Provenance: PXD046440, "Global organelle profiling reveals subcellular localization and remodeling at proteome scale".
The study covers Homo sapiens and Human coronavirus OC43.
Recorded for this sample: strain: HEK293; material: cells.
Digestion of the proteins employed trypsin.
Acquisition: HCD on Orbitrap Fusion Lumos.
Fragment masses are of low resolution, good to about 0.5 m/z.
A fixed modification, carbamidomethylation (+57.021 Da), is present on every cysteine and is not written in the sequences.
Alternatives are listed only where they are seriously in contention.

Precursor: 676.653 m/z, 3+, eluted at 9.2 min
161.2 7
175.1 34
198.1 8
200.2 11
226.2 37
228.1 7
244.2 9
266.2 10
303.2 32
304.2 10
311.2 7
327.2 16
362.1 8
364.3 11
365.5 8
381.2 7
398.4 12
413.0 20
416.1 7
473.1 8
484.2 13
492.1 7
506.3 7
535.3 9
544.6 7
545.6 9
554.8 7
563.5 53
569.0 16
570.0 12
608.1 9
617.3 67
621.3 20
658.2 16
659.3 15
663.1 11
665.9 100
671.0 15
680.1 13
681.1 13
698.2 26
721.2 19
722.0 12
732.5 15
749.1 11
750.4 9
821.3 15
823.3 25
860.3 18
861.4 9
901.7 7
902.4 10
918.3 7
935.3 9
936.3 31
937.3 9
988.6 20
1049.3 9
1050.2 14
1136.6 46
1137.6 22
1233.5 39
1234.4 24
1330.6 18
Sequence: PQTAGDQPPPTDTTHATHR
Conf.: 0.99
Calculated mass: 2026.9457 Da | Explained intensity: 55% | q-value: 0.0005 | Species: Homo sapiens | Residues whose order the peaks leave open: P1-Q2, D6-Q7, P10-T11, T17-H18
Fragment annotation:
- 175.1: y1
- 413.0: y3
- 484.2: y4
- 621.3: y5
- 311.2: y5++
- 823.3: y7
- 1136.6: y10
- 569.0: y10++
- 1233.5: y11
- 617.3: y11++
- 1330.6: y12
- 665.9: y12++
- 544.6: y15+++
- 902.4: y17++
- 226.2: b2
- 327.2: b3
- 228.1: b5++
- 698.2: b7
- 545.6: b11++
- 381.2: b4-NH3
- 918.3: b18-H2O++
- 198.1: a2
- 398.4: b4 or b8++
- 671.0: precursor-H2O+++
- 1137.6: y10 M+1
- 1234.4: y11 M+1